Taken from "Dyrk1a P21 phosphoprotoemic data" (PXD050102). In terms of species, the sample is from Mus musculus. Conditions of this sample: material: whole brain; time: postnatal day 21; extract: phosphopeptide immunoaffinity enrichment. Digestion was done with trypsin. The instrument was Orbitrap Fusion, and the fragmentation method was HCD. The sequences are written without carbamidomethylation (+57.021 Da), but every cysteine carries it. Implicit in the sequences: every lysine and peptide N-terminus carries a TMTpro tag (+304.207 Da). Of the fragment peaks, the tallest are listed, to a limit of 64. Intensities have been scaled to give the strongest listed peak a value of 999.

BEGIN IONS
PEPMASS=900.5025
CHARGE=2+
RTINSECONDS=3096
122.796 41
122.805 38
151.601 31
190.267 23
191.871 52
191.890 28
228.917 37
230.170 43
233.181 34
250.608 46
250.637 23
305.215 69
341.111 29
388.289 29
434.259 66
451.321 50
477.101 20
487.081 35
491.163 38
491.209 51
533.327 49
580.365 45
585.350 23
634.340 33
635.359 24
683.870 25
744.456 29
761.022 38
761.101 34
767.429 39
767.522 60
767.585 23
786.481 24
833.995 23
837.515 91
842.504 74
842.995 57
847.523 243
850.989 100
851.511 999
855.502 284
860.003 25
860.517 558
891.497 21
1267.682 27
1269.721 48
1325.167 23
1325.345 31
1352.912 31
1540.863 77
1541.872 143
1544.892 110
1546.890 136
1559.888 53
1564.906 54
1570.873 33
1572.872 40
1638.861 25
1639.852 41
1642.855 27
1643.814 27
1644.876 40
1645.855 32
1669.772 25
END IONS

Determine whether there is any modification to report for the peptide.
Yes, the peptide carries phosphorylation on S5.

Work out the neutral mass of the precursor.
First m/z − 1.00728, then × 2: 1798.990 Da.

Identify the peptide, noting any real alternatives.
EVPRS[Phospho]PGIEK
Conf.: firm

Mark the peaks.
cleaved tag 305.22
b1 434.26
y1 451.32
b2 533.33
y2 580.37
y8-H3PO4²⁺ 585.35
y8²⁺ 634.34
y9²⁺ 683.87
b4 786.48
y5 847.52
precursor-H3PO4²⁺ 851.51
b5-H3PO4 855.50
precursor-H2O²⁺ 891.50
y8 1267.68

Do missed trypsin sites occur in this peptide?
Yes: after R4 (1 in all).

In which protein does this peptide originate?
Protein PRRC2B (Prrc2b, Q7TPM1), residues 551 to 560.